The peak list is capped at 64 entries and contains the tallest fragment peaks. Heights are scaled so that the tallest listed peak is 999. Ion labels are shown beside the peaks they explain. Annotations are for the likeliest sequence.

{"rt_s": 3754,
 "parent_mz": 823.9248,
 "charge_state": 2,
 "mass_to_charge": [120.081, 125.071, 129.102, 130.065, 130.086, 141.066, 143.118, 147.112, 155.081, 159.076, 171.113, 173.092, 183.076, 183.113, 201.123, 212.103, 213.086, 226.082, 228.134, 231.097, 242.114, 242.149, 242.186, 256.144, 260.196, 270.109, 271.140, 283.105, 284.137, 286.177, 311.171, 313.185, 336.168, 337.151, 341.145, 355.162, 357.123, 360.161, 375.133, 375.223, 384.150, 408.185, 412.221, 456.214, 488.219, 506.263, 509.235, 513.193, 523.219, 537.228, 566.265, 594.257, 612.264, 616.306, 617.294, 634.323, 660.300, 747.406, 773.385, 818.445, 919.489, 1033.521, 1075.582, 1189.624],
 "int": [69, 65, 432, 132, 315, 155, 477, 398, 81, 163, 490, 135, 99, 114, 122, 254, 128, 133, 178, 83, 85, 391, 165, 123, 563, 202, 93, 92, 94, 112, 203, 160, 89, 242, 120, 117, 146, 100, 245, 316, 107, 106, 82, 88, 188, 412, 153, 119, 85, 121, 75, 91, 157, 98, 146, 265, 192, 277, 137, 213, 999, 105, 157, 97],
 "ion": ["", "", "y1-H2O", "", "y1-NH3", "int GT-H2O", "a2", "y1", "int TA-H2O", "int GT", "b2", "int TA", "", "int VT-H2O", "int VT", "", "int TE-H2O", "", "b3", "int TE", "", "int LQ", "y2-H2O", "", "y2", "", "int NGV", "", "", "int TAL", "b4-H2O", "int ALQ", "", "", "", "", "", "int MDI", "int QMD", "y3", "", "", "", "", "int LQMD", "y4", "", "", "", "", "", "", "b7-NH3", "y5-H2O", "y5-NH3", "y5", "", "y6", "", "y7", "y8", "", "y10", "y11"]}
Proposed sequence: VAGTENGVTALQMDIK, 0.99
Explained intensity: 71%
Species: Priestia megaterium
Observed mass: 1645.835 Da

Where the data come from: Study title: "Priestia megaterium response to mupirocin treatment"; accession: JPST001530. The sample originates from Priestia megaterium NBRC 15308 = ATCC 14581. The sample: strain: NBRC 15308 (ATCC 14581). Digestion was done with trypsin. Note that the instrument was Q Exactive.